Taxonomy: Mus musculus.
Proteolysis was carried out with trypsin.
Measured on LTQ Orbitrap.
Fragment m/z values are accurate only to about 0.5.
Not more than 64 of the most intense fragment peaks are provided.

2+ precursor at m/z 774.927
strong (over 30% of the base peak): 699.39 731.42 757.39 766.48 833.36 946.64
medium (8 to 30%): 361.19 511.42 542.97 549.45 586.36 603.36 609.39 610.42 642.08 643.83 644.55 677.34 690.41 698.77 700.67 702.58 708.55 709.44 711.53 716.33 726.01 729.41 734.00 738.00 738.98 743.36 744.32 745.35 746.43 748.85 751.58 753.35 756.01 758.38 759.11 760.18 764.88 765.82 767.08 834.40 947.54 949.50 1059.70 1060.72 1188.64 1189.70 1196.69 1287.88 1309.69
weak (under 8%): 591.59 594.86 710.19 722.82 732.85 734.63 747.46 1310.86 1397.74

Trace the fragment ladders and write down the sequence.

The precursor ion (m/z 774.927, charge 2+) has a neutral mass of 1547.839 Da.

y series read C-terminus first; origin at water plus a proton (19.018):
y ion 609.39: +590.37 = an unresolved gap
y ion 746.43: +137.04 = H
y ion 833.36: +86.93 = S
y ion 946.64: +113.28 = L/I
y ion 1059.70: +113.06 = L/I
y ion 1188.64: +128.94 = E
y ion 1287.88: +99.24 = V
Delta (MH+ - last y): 260.97 = a gap consistent with C(+57.02) + T, or F + N, or M(+15.99) + N

b series, N-terminal residue first, counted from a proton (1.007):
b ion 361.19: +360.18 = an unresolved gap
b ion 603.36: +242.17 = a gap consistent with E + L/I, or K/Q + N
b ion 716.33: +112.97 = L/I
b ion 1196.69: +480.36 = an unresolved gap
b ion 1309.69: +113.00 = L/I
Step from the final b ion to the whole peptide (MH+ - H2O): 221.15 = an unresolved gap

The complement of y 609.39 lies 256.23 from b 1196.69: perhaps K/Q + K/Q

Together the steps give [260.97]VELLSH[256.23]L[221.15], with each open stretch written as its mass. L is written for L/I.

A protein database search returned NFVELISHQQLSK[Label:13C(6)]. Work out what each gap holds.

- NF: calculated 261.111, observed 260.97
- QQ: calculated 256.117, observed 256.23
- SK[Label:13C(6)]: calculated 221.147, observed 221.15
Peptide mass: 1547.840 Da (calculated).

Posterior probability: 0.99
Matched peaks: y5 (609.39) | y6 (746.43) | y7 (833.36) | y8 (946.64) | y9 (1059.70) | y10 (1188.64) | y10++ (594.86) | y11 (1287.88) | y11++ (644.55) | b3 (361.19) | b5 (603.36) | b6 (716.33) | b10 (1196.69) | b11 (1309.69) | y5-H2O (591.59) | y6-NH3 (729.41) | b5-NH3 (586.36) | parent-H2O++ (765.82) | y6 13C (747.46) | y7 13C (834.40) | y8 13C (947.54) | y9 13C (1060.72) | y10 13C (1189.70) | b11 13C (1310.86)